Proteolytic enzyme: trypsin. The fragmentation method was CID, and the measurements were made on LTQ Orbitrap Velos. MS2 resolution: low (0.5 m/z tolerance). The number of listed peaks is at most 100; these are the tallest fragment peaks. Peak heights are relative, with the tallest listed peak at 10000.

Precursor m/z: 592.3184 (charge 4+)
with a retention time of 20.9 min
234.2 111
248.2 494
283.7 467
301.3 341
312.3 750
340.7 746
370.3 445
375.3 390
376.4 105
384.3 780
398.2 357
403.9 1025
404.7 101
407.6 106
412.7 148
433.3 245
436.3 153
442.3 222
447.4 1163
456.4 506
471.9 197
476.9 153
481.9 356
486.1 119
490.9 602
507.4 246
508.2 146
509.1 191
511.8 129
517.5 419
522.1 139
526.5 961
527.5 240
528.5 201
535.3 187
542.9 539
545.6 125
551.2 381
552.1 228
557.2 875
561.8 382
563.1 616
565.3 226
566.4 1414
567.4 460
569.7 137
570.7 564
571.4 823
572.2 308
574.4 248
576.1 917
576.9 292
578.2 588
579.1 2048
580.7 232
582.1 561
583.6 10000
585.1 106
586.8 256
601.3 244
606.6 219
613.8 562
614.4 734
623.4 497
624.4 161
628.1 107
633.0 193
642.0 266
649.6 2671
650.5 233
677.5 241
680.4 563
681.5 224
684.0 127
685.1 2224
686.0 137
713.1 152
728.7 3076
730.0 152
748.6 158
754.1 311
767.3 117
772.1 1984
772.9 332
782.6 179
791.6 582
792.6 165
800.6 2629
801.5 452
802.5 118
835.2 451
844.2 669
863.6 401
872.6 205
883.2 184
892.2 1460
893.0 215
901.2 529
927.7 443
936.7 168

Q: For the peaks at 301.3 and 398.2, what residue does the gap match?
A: The residue mass of proline (P) is 97.1, which matches the gap of 96.9.

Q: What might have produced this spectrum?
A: (tmt)-APPAGGSGSSAAAAAAAGGTEVRPR (prob. 99%)

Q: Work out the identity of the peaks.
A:
* 301.3 = b1
* 398.2 = b2
* 557.2 = y19-H2O+++
* 566.4 = b4
* 567.4 = b4 iso1
* 576.1 = y20-H2O+++
* 623.4 = b5
* 624.4 = b5 iso1
* 649.6 = y14++
* 680.4 = b6
* 681.5 = b6 iso1
* 685.1 = y15++
* 728.7 = y16++
* 772.1 = y17++
* 800.6 = y18++
* 892.2 = y21-H2O++

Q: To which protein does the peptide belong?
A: Adenylate cyclase type 5 (Adcy5, P84309), residues 131 to 155.